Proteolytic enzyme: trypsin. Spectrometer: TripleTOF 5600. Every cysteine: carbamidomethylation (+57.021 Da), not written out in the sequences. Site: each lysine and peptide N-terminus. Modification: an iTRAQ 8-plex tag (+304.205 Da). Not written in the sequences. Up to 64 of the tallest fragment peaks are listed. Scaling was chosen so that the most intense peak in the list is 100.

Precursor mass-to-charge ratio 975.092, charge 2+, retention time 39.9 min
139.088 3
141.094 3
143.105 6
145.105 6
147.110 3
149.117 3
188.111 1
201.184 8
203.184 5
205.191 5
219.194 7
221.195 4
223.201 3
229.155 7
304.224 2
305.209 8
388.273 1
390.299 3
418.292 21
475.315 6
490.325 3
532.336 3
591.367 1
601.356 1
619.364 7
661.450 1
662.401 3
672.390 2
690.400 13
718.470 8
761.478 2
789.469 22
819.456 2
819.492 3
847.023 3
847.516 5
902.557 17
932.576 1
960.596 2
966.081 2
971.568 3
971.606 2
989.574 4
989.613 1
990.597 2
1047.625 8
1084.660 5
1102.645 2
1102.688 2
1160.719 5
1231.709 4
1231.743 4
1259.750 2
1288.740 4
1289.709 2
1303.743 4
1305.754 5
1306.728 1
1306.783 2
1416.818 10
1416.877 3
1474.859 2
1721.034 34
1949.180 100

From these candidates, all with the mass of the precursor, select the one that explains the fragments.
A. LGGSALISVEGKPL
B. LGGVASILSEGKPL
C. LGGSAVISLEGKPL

C
Series b and y, matched ions: 14 for A, 16 for B and 20 for C.

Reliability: firm
Matched peaks: 229.16 y2 | 305.21 intact tag | 390.30 a1 | 418.29 b1 | 475.32 b2 | 490.33 int. GK | 532.34 b3 | 601.36 b4-H2O | 619.36 b4 | 661.45 y3 | 672.39 b5-H2O | 690.40 b5 | 718.47 y4 | 761.48 a6 | 789.47 b6 | 847.52 y5 | 902.56 b7 | 960.60 y6 | 966.08 prec-H2O^2 | 971.57 b8-H2O | 989.57 b8 | 1047.63 y7 | 1084.66 b9-H2O | 1102.69 b9 | 1160.72 y8 | 1231.71 b10 | 1288.74 b11 | 1474.86 y12 | 1721.03 b12 | 1949.18 prec